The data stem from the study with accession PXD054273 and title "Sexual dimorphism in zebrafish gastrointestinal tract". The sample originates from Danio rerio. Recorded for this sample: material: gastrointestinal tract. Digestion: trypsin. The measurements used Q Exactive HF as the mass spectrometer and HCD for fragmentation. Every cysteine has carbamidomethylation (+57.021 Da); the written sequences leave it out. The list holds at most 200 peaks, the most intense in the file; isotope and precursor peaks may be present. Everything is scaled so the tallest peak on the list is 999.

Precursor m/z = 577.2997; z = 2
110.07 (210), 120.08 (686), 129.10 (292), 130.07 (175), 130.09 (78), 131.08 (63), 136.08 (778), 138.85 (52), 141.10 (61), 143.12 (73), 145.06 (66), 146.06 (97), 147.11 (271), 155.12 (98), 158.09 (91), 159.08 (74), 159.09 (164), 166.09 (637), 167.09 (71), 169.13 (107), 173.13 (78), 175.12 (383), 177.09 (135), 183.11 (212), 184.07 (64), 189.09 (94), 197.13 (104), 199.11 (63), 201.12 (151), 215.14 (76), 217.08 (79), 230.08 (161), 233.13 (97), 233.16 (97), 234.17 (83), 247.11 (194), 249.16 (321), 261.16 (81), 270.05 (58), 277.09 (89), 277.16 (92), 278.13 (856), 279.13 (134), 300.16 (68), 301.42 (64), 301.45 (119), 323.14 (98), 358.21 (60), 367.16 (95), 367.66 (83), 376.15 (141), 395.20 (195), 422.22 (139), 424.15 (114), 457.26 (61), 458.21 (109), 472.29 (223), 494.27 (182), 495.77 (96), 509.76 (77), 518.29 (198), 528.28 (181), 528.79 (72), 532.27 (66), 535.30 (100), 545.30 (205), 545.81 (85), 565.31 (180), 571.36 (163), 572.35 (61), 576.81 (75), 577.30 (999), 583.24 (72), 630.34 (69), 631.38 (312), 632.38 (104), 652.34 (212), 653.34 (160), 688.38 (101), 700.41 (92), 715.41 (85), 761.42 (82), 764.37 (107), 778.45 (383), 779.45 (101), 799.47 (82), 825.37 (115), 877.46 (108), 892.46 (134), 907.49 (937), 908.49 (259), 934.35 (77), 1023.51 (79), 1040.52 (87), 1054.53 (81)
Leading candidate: VM[+15.9949]EFLTLER (confident, 99%)
Mods: oxidation on M2
Elemental formula: C51H84N12O16S
Error: -0.0 ppm
Matched intensity: 34%
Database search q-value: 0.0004
Species: Danio rerio
Peak annotations:
175.12  y1
518.29  y4
631.38  y5
778.45  y6
907.49  y7
1054.53  y8
247.11  b2
376.15  b3
158.09  y1-NH3
761.42  y6-NH3
183.11  b2-CH4SO
545.30  p-CH4SO(2+)
577.30  p(2+)
424.15  internal M[+15.9949]EF
120.08  F immonium
632.38  y5 13C
779.45  y6 13C
908.49  y7 13C